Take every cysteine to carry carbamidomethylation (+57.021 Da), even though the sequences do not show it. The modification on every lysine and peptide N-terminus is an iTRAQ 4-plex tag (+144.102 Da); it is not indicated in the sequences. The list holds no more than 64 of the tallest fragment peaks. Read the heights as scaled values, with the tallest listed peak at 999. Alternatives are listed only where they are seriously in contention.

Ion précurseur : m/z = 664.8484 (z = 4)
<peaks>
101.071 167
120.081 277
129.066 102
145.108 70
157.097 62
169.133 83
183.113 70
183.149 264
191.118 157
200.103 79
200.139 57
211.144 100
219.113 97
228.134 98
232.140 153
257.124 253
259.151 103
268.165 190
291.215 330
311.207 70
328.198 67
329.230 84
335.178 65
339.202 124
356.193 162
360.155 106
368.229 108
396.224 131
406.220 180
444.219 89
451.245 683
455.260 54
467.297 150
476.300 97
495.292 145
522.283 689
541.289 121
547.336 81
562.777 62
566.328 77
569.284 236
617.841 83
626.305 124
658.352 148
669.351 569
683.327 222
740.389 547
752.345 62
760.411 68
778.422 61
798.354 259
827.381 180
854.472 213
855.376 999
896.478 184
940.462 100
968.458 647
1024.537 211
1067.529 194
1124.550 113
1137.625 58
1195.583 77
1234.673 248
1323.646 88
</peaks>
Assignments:
mz,ion
291.215,y1 +K
451.245,y2 +C
522.283,y3 +A
669.351,y4 +F
335.178,y4²⁺
740.389,y5 +A
896.478,y7 +GV
1024.537,y9 +GA
1137.625,y10 +L
1234.673,y11 +P
617.841,y11²⁺
259.151,b1 +N
406.220,b2 +F
569.284,b3 +Y
626.305,b4 +G
683.327,b5 +G
798.354,b6 +N(deam)
855.376,b7 +G
968.458,b8 +I
1067.529,b9 +V
1124.550,b10 +G
1195.583,b11 +A
1323.646,b12 +Q
541.289,a3
827.381,a7
940.462,a8
129.066,internal GA
157.097,internal VG
183.149,internal PL-CO
191.118,internal AF-CO
200.103,internal AQ
200.139,internal QV-CO
211.144,internal PL
219.113,internal AF
228.134,internal QV
257.124,internal GAQ
268.165,internal PLG
339.202,internal PLGA
356.193,internal VGAQ
396.224,internal AQVP
495.292,internal PLGAGV
101.071,Q immonium
120.081,F immonium
145.108,whole tag
Putative peptide: NFYGGN(deam)GIVGAQVPLGAGVAFACK, near certain
Error: -2.9 ppm; Explained intensity: 84%; Species: Mus musculus

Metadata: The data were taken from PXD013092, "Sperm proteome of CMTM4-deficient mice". The sample analysed here came from Mus musculus. Conditions of this sample: material: sperm; itraq mix: Cmtm4 knockout and wild type. For digestion, trypsin was used. The mass spectrometer used for acquisition was Q Exactive.